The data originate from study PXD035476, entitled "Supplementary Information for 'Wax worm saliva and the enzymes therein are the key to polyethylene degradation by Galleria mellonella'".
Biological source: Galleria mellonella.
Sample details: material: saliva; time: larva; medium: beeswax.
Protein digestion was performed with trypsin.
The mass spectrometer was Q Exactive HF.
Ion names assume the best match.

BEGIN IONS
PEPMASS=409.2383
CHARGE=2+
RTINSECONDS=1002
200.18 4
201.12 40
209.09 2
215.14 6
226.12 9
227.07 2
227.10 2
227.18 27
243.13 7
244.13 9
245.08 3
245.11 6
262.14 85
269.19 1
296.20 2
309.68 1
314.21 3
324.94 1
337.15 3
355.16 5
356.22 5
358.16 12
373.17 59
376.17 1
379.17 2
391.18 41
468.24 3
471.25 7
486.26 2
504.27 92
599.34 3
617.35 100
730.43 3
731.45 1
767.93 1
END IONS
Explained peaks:
262.14,y(2)
391.18,y(3)
504.27,y(4)
617.35,y(5)
730.43,y(6)
201.12,b(2)
314.21,b(3)
244.13,y(2)-H2O
245.11,y(2)-NH3
373.17,y(3)-H2O
486.26,y(4)-H2O
599.34,y(5)-H2O
296.20,b(3)-H2O
215.14,int(LE-CO)
227.07,int(ED-H2O)
227.18,int(LI)
243.13,int(LE)
245.08,int(ED)
356.22,int(ILE)
358.16,int(LED)
471.25,int(ILED)
Peptide: SLILEDK
Estimated confidence: firm, 99%
PTMs: none | Formula: C36H64N8O13 | Precursor mass error: +3.4 ppm | Explained intensity: 93% | Bonds covered: 5 of 6 | Observed mass: 816.462 Da | Order not fixed by the main ion series: D6-K7